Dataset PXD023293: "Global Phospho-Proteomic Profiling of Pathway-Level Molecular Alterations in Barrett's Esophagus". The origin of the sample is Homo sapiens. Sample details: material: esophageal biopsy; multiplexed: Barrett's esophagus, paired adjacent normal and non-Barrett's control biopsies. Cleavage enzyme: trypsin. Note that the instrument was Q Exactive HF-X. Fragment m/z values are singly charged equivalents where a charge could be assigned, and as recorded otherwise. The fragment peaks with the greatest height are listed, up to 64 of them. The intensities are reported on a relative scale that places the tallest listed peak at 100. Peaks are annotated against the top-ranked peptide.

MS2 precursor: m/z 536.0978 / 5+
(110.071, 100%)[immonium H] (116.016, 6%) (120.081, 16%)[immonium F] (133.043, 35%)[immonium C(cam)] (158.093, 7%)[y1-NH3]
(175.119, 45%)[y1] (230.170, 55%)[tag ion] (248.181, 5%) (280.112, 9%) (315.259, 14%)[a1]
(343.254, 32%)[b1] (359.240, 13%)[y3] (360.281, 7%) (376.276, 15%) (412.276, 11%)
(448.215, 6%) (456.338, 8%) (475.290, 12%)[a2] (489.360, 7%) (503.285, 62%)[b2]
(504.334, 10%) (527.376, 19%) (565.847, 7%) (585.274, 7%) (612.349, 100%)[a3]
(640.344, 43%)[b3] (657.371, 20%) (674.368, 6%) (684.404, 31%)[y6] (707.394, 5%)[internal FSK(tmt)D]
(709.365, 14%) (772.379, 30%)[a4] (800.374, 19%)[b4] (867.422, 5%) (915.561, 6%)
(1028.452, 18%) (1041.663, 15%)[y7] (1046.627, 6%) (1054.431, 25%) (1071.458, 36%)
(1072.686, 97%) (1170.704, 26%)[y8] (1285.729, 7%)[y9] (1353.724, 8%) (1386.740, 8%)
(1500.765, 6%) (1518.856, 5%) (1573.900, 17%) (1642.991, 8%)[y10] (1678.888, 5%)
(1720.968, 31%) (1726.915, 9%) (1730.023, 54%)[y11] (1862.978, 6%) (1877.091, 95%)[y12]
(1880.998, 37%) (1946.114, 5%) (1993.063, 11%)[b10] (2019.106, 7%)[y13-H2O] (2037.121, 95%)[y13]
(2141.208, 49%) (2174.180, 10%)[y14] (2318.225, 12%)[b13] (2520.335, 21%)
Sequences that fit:
  (tmt)-IC(cam)HC(cam)FSK(tmt)DEK(tmt)PVEAIR [secure, 99%]
Chemical formula: C109[13C]12H197N28[15N]3O32S2
Precursor mass error: +1.1 ppm
Matched intensity: 63%
Cleavages seen: 12 of 15
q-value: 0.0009
Protein match: DnaJ homolog subfamily C member 3 (DNAJC3, Q13217)
Protein's organism: Homo sapiens
Neutral mass: 2675.453 Da